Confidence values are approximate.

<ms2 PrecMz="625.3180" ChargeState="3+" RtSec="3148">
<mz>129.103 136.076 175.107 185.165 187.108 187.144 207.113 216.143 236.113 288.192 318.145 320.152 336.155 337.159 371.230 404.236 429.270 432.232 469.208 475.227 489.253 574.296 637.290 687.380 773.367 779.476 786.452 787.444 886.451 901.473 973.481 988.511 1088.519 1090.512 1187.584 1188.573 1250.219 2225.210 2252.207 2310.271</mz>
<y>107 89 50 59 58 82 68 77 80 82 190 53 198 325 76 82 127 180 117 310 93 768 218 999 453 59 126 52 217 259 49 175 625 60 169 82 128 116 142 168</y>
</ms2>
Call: KLEGTEDLSDVLVRQGD (high, 99%)
Mods: none | Elemental formula: C78H132N22O31 | Calculated monoisotopic mass: 1872.9429 Da | Matched intensity: 57% | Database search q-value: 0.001 | Neutral mass: 1872.932 Da | Order taken from the database: K1-E3, G4-D7, R14-D17
Fragment assignments: 687.380 -> y6; 574.296 -> y5; 1088.519 -> b10; 773.367 -> b7; 475.227 -> y4; 901.473 -> y8; 886.451 -> b8; 988.511 -> y9; 1187.584 -> b11; 786.452 -> y7; 371.230 -> b3; 973.481 -> b9

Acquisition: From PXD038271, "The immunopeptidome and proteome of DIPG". Sample organism: Homo sapiens. Recorded for this sample: strain: SU-DIPG35; material: cultured cells; health: diffuse intrinsic pontine glioma; medium: tumor stem medium; extract: HLA-A2 peptide pull-down (BB7.2); method: Q Exactive Plus, nanoLC-MS/MS DDA. These peptides were analyzed without prior protease digestion.